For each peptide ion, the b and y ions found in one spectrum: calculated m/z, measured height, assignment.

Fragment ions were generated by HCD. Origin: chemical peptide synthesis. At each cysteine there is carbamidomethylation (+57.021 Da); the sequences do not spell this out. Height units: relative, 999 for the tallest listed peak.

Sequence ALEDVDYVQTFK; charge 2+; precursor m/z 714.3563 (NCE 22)
147.113 (70) y1 / 185.128 (629) b2 / 294.181 (80) y2 / 314.171 (190) b3 / 395.229 (210) y3
429.198 (280) b4 / 500.261 (190) y8++ / 523.287 (290) y4 / 528.266 (270) b5 / 622.296 (160) y10++
622.356 (160) y5 / 643.293 (110) b6 / 678.838 (100) y11++ / 785.419 (260) y6 / 806.357 (80) b7
900.446 (999) y7 / 905.425 (80) b8 / 999.515 (290) y8 / 1033.484 (40) b9 / 1114.542 (569) y9
1134.531 (20) b10 / 1243.584 (649) y10

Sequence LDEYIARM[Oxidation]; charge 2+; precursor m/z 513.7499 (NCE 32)
166.053 (160) y1 / 229.118 (999) b2 / 253.641 (40) y4++ / 322.154 (210) y2 / 335.173 (20) y5++
358.161 (430) b3 / 393.191 (909) y3 / 457.208 (50) y7++ / 506.276 (979) y4 / 521.224 (110) b4
669.339 (779) y5 / 798.381 (769) y6 / 861.446 (50) b7 / 913.408 (719) y7

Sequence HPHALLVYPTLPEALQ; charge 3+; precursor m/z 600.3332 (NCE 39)
147.076 (999) y1 / 222.111 (20) b4++ / 235.119 (270) b2 / 260.160 (160) y2 / 278.653 (60) b5++
331.198 (20) y3 / 335.195 (100) b6++ / 372.178 (20) b3 / 384.729 (70) b7++ / 443.215 (50) b4
466.261 (50) b8++ / 556.299 (130) b5 / 557.293 (130) y5 / 565.311 (10) b10++ / 669.383 (150) b6
670.377 (60) y6 / 768.452 (170) b7 / 868.477 (10) y8 / 931.515 (110) b8 / 1129.615 (10) b10
1242.699 (20) b11 / 1243.693 (10) y11

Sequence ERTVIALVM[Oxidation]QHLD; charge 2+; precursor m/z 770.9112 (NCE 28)
247.129 (40) y2 / 286.151 (60) b2 / 384.188 (440) y3 / 441.774 (70) b8++ / 486.267 (80) b4
512.246 (100) y4 / 515.292 (70) b9++ / 599.351 (190) b5 / 647.850 (999) b11++ / 659.282 (160) y5
670.388 (170) b6 / 704.392 (689) b12++ / 706.390 (100) y12++ / 758.350 (90) y6 / 783.472 (220) b7
871.434 (60) y7 / 882.541 (320) b8 / 942.471 (100) y8 / 1029.576 (120) b9 / 1055.555 (50) y9
1157.635 (320) b10

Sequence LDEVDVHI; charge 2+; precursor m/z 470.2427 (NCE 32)
132.102 (350) y1 / 229.118 (410) b2 / 269.161 (999) y2 / 358.161 (70) b3 / 368.229 (270) y3
483.256 (260) y4 / 582.325 (160) y5 / 711.367 (240) y6 / 808.384 (70) b7 / 826.394 (400) y7

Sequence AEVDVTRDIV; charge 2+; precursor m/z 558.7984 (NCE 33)
118.086 (80) y1 / 201.087 (829) b2 / 231.170 (10) y2 / 300.155 (50) b3 / 415.182 (70) b4
502.298 (70) y4 / 603.346 (400) y5 / 702.414 (450) y6 / 817.441 (999) y7 / 886.427 (290) b8
916.510 (709) y8 / 999.511 (60) b9 / 1045.552 (20) y9

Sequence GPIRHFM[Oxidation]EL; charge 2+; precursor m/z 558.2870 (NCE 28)
132.102 (30) y1 / 155.081 (100) b2 / 261.145 (50) y2 / 268.166 (20) b3 / 281.166 (10) b5++
354.701 (190) b6++ / 408.180 (160) y3 / 424.267 (180) b4 / 428.218 (879) b7++ / 492.740 (999) b8++
529.776 (70) y8++ / 555.248 (70) y4 / 561.326 (350) b5 / 692.307 (60) y5 / 708.394 (320) b6
848.408 (100) y6 / 855.429 (120) b7 / 961.492 (50) y7 / 984.472 (20) b8

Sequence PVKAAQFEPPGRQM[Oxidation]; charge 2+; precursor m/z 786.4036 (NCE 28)
166.053 (30) y1 / 197.128 (80) b2 / 294.112 (20) y2 / 325.223 (160) b3 / 396.261 (170) b4
450.213 (10) y3 / 467.298 (120) b5 / 507.234 (20) y4 / 595.356 (190) b6 / 604.287 (70) y5
639.851 (30) b12++ / 688.343 (440) y12++ / 701.340 (999) y6 / 703.881 (70) b13++ / 737.877 (70) y13++
742.425 (130) b7 / 830.383 (200) y7 / 871.467 (569) b8 / 968.520 (30) b9 / 977.451 (260) y8
1105.510 (170) y9 / 1176.547 (230) y10 / 1247.584 (200) y11 / 1278.695 (30) b12 / 1375.679 (20) y12

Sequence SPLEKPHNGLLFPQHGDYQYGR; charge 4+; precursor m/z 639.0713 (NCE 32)
175.119 (90) y1 / 185.092 (474) b2 / 232.140 (51) y2 / 298.176 (128) b3 / 395.204 (102) y3
427.219 (141) b4 / 445.247 (51) b12+++ / 452.238 (51) b8++ / 480.749 (115) b9++ / 498.220 (640) y8++
537.291 (179) b10++ / 555.314 (26) b5 / 562.249 (26) y9++ / 584.978 (38) b16+++ / 593.833 (192) b11++
610.776 (999) y10++ / 623.320 (38) b17+++ / 634.640 (64) y16+++ / 666.990 (320) y17+++ / 684.310 (397) y11++
686.326 (359) y5 / 709.689 (154) y18+++ / 715.893 (26) b13++ / 740.852 (205) y12++ / 752.703 (320) y19+++
779.922 (64) b14++ / 789.425 (51) b7 / 790.398 (461) y20+++ / 797.394 (77) y13++ / 801.353 (205) y6
822.749 (51) y21+++ / 825.905 (205) y14++ / 858.374 (833) y7 / 882.926 (166) y15++ / 951.456 (77) y16++
995.433 (371) y8 / 999.982 (282) y17++ / 1123.492 (77) y9 / 1186.658 (26) b11 / 1220.544 (269) y10
1333.726 (26) b12 / 1367.613 (64) y11